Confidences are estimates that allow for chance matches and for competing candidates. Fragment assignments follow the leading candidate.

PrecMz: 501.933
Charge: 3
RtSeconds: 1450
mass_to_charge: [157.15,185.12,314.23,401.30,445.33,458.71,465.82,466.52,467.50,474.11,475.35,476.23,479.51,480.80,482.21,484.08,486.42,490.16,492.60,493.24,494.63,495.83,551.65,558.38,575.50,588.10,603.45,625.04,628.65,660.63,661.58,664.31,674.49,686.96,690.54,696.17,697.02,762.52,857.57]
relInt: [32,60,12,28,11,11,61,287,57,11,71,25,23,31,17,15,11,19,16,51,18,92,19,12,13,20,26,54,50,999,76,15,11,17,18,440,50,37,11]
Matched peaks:
401.30  y7++
625.04  y11++
660.63  y12++
696.17  y13++
185.12  b2
157.15  a2
495.83  prec-H2O+++
Rank 1: LAAM[Oxidation]NADKDLNALK
Estimated probability: 0.60
Alternative assignments: LASMNADKDLNALK (prob. 0.40)
The fragments do not clearly separate these candidates.

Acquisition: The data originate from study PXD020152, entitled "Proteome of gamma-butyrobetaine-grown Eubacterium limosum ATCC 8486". organism=Eubacterium limosum. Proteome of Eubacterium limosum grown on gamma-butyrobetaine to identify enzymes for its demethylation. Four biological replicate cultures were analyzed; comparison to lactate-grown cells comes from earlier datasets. Sample conditions: strain: ATCC 8486; genome: CP019962.1; material: cells; treatment: gamma-butyrobetaine as growth substrate; dose: 50 mM; medium: defined anaerobic low salt medium. Protein cleavage by trypsin. The instrument was Orbitrap Fusion. Low-resolution MS/MS; allow 0.5 m/z on fragment masses.